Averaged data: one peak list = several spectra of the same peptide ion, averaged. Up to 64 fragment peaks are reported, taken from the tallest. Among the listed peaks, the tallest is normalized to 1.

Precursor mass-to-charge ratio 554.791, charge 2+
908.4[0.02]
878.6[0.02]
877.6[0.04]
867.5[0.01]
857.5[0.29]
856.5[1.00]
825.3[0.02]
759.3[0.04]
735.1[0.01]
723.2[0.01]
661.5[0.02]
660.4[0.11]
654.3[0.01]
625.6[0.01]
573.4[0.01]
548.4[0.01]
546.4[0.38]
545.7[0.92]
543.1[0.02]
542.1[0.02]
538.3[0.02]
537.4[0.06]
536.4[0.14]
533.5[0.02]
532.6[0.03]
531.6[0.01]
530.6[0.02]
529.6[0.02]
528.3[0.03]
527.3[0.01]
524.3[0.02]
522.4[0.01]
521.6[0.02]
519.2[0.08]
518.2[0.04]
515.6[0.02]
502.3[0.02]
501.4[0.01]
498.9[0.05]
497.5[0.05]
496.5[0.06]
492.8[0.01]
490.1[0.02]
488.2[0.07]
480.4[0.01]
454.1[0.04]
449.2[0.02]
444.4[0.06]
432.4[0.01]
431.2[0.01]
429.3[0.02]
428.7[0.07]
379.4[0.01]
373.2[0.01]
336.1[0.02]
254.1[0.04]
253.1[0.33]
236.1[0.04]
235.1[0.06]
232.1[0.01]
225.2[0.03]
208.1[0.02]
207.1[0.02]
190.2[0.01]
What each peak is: 444.4 -> y4+; 660.4 -> y6+ +SE; 856.5 -> y8+ +PV; 428.7 -> y8++; 253.1 -> b2+ +DH; 536.4 -> b5+ +PVS; 877.6 -> b8+ +EIV; 235.1 -> b2-H2O+; 518.2 -> b5-H2O+; 225.2 -> a2+; 545.7 -> prec-H2O++; 537.4 -> b5+ isotope; 661.5 -> y6+ isotope; 857.5 -> y8+ isotope; 878.6 -> b8+ isotope
Peptide: DHPVSEIVGR (99%)
Modified residues: none
Protein: Chromatin structure-remodeling complex subunit rsc1 (rsc1, O74964)
Residues whose order the peaks leave open: D1-H2, P3-V4, I7-V8, G9-R10

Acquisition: The sample under study is from Schizosaccharomyces pombe. The fragments were produced by CID. Fragment masses are of low resolution, good to about 0.5 m/z.